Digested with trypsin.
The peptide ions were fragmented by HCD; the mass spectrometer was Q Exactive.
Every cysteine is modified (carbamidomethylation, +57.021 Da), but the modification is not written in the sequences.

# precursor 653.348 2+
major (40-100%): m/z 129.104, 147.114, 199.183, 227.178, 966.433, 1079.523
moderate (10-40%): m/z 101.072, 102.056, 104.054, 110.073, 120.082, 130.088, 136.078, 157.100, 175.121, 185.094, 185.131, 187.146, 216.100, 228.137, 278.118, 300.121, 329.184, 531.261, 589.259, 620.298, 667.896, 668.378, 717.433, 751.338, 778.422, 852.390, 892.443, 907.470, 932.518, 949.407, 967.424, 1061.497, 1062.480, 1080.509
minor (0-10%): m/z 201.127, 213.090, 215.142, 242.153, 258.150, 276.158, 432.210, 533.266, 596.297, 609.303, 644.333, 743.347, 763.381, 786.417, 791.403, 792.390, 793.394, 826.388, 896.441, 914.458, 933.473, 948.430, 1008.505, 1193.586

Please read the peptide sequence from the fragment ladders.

The precursor at m/z 653.348 with charge 2+ has a neutral mass of 1304.681 Da.

y series, C-terminal end first, starting from the mass of water plus a proton (19.018):
y1 147.114: +128.096 = K
y2 276.158: +129.044 = E
y4 533.266: +257.108 = a gap that fits A + W, or E + Q (order open)
y5 620.298: +87.032 = S
y6 751.338: +131.040 = M
y7 852.390: +101.052 = T
y8 966.433: +114.043 = N
y9 1079.523: +113.090 = L/I
MH+ minus the last y ion: 226.17 = possibly L/I + L/I

What the steps support is [226.17 Da]LNTMS[257.108 Da]EK; they leave the rest open. L stands for leucine or isoleucine, which have the same mass.

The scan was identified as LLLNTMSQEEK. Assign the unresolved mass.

226.17: LL, 226.168 by calculation
257.108: QE, 257.101 by calculation
Whole peptide: calculated 1304.665 Da, measured 1304.681.

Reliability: confident, 99%
Assigned peaks:
mz,ion
101.072,imm Q
102.056,imm E
104.054,imm M
129.104,y1-H2O
130.088,y1-NH3
147.114,y1
199.183,a2
216.100,int NT
227.178,b2
228.137,int LN
258.150,y2-H2O
276.158,y2
329.184,int LNT
531.261,y9-H2O^2+
533.266,y4
620.298,y5
644.333,prec-H2O^2+
668.378,b6-H2O
751.338,y6
852.390,y7
948.430,y8-H2O
949.407,y8-NH3
966.433,y8
1061.497,y9-H2O
1062.480,y9-NH3
1079.523,y9